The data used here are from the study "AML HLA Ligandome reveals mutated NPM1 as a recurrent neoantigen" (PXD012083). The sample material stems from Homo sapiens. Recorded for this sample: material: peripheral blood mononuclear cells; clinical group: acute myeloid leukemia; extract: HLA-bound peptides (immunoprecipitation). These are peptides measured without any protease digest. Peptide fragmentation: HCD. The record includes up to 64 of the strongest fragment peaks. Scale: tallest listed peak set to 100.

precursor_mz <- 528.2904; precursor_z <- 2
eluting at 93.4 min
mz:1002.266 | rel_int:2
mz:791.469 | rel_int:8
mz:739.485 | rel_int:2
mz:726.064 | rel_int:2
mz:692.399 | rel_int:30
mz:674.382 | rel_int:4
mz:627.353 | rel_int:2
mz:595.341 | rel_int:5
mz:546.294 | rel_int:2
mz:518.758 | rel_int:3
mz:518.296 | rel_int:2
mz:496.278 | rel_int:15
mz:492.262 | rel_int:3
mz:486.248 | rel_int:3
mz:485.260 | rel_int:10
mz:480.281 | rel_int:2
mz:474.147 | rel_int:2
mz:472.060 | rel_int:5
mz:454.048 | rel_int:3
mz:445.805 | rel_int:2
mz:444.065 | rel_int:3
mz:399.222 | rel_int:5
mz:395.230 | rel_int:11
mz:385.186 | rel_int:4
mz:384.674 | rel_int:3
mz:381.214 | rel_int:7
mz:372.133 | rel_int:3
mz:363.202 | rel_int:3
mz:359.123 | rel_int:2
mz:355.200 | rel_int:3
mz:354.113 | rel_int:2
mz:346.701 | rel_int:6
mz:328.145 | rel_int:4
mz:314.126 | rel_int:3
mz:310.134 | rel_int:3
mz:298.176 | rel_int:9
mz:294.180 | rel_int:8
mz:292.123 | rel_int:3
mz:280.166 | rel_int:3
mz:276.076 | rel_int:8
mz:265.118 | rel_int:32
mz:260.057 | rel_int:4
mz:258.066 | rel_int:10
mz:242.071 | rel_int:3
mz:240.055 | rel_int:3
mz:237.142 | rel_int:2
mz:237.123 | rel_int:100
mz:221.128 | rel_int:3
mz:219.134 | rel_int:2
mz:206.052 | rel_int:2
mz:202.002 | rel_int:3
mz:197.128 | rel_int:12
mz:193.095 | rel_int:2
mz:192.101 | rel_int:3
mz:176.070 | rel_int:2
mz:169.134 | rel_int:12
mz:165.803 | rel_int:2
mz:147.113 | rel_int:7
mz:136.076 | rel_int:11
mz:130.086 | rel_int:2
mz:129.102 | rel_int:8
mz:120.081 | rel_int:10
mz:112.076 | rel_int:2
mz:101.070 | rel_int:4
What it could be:
1. TYVPVTTFK (confidence 99%)
PTMs: none
Theoretical neutral mass: 1054.5699 Da
Mass error: -3.5 ppm
Matched intensity: 68%
Backbone bonds with an ion: 7 of 8
From protein: Large ribosomal subunit protein eL31 (RPL31, P62899)
Location: 107-115
Protein's organism: Homo sapiens
Residues the ladder does not order: T1-Y2
Assigned peaks: Imm-F at 120.081, y1-H2O at 129.102, y1-NH3 at 130.086, Imm-Y at 136.076, y1 at 147.113, VP-CO internal at 169.134, VP internal at 197.128, a2 at 237.123, b2 at 265.118, y2 at 294.180, y5^2 at 298.176, y6^2 at 346.701, y3 at 395.230, PVTT internal at 399.222, y4 at 496.278, PVTTF internal at 546.294, y5 at 595.341, y6-H2O at 674.382, y6 at 692.399, y7 at 791.469